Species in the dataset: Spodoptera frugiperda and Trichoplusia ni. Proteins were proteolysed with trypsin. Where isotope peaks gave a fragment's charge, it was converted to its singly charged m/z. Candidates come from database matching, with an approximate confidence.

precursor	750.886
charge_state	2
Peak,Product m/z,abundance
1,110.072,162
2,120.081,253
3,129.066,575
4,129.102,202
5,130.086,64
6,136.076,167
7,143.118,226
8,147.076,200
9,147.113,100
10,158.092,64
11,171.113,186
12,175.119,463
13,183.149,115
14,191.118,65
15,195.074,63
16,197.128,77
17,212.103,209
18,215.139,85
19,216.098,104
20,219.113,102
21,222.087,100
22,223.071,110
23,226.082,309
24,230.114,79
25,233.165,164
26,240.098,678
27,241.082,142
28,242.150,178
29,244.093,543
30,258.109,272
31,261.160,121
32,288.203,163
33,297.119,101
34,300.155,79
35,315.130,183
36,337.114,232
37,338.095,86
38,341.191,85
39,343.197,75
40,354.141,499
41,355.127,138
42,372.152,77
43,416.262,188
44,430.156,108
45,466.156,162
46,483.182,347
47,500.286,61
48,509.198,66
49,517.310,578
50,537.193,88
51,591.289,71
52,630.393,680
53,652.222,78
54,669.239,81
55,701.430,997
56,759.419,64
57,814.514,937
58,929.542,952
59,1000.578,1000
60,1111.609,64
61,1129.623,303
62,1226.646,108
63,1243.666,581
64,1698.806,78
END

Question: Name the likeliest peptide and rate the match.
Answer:
#1 EQNEADLALTQLR (confidence 0.99)

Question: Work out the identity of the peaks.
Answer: 158.092 is y1-NH3; 175.119 is y1; 197.128 is int. LT-H2O; 215.139 is int. LT; 216.098 is int. NE-CO; 226.082 is int. NE-H2O; 230.114 is a2; 240.098 is b2-H2O; 241.082 is b2-NH3; 242.150 is int. QL; 244.093 is int. NE; 258.109 is b2; 288.203 is y2; 297.119 is int. NEA-H2O; 300.155 is int. ADL; 315.130 is int. NEA; 343.197 is int. LTQ; 354.141 is b3-H2O; 355.127 is b3-NH3; 372.152 is b3; 416.262 is y3; 430.156 is int. NEAD; 483.182 is b4-H2O; 500.286 is y4-NH3; 517.310 is y4; 630.393 is y5; 701.430 is y6; 814.514 is y7; 929.542 is y8; 1000.578 is y9; 1111.609 is y10-H2O; 1129.623 is y10; 1226.646 is y11-NH3; 1243.666 is y11

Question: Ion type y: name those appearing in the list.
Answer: y1, y2, y3, y4, y5, y6, y7, y8, y9, y10 and y11.